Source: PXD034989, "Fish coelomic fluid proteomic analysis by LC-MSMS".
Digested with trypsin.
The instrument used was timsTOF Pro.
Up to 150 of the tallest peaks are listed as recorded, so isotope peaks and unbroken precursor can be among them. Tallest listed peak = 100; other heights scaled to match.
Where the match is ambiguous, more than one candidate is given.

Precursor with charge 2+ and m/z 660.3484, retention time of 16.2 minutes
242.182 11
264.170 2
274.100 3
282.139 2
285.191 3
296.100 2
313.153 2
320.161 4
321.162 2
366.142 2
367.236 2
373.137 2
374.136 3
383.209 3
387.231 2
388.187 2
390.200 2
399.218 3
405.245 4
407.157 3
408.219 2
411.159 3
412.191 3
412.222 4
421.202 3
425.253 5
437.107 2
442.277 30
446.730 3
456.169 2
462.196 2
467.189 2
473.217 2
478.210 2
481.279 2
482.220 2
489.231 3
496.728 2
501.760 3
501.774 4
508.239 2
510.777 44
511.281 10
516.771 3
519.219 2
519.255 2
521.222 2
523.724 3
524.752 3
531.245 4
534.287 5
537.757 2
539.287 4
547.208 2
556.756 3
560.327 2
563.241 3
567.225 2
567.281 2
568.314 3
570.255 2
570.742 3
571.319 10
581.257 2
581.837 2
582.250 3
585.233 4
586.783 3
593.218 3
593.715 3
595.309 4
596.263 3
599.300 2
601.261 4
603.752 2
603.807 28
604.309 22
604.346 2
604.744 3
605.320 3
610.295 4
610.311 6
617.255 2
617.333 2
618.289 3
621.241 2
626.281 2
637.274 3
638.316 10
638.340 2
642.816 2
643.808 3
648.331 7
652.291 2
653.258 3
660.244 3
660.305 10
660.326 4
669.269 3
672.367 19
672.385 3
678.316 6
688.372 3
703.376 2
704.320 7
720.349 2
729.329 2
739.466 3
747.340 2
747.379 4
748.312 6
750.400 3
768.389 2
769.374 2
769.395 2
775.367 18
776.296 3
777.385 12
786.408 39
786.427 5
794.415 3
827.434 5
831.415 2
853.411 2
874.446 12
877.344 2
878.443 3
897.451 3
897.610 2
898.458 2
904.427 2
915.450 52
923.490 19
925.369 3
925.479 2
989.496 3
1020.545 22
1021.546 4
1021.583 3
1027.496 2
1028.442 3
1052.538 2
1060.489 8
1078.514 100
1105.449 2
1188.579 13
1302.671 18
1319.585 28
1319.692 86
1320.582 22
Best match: IKYENTEPVAR [confident, 99%]
Monoisotopic mass: 1318.6881 Da; Precursor mass error: -4.4 ppm; Matched intensity: 46%; Cleavages seen: 7 of 10; Residues the ladder does not order: P8-R11
Fragment assignments:
242.182,b2
387.231,b3-H2O
405.245,b3
407.157,internal-YEN
425.253,y4-NH3
442.277,y4
531.245,y9-NH3(2+)
534.287,b4
571.319,y5
603.807,y10(2+)
604.309,y10(2+)+i
648.331,b5
672.367,y6
768.389,y7-H2O
769.374,y7-NH3
769.395,y7-H2O+i
786.408,y7
897.451,y8-H2O
898.458,y8-H2O+i
915.450,y8
1060.489,y9-H2O
1078.514,y9
1188.579,y10-H2O
1319.692,precursor